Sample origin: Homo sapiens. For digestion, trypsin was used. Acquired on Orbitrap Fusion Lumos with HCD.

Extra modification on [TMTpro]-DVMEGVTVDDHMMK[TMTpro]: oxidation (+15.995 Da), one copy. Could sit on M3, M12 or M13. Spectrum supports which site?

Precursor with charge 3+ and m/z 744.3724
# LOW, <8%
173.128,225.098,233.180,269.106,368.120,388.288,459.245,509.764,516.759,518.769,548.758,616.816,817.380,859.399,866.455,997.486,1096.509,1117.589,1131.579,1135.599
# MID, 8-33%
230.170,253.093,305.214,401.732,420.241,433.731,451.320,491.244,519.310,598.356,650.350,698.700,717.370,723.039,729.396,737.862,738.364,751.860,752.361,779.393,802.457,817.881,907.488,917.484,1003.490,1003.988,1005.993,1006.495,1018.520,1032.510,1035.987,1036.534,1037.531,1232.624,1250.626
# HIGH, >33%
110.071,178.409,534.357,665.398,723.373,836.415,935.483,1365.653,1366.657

The modification lies on M13, hence [TMTpro]-DVMEGVTVDDHMM[Oxidation]K[TMTpro]. Localization to M13 is in line with y2 at 598.356 and b12++ at 817.380; localization to M12 is not. The modification must be on M13, not on M3, to fit b5 at 836.415, b6 at 935.483 and b10 at 1365.653.

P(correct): 99%
Ions assigned:
534.357  y2-CH4SO
836.415  b5
665.398  y3-CH4SO
110.071  H immonium
935.483  b6
1366.657  b10 M+1
1365.653  b10
451.320  y1
779.393  b4
752.361  b11++ M+1
420.241  b1
650.350  b3
738.364  p-H2O+++
729.396  y3
519.310  b2
723.039  p-CH4SO+++
598.356  y2
751.860  b11++
433.731  y4++
1250.626  b9
802.457  y4-CH4SO
1032.510  y6-CH4SO
401.732  y4-CH4SO++
1018.520  b7-H2O
253.093  int(DH)
491.244  y5++
817.881  b12++ M+1
1232.624  b9-H2O
907.488  a6
1037.531  b7 M+1
305.214  intact tag
917.484  y5-CH4SO
1036.534  b7
1096.509  y6
866.455  y4
548.758  y6++
225.098  int(DH-CO)
817.380  b12++
1135.599  b8
269.106  int(HM)
1117.589  b8-H2O
459.245  y5-CH4SO++
368.120  int(DDH)
1131.579  y7-CH4SO
516.759  y6-CH4SO++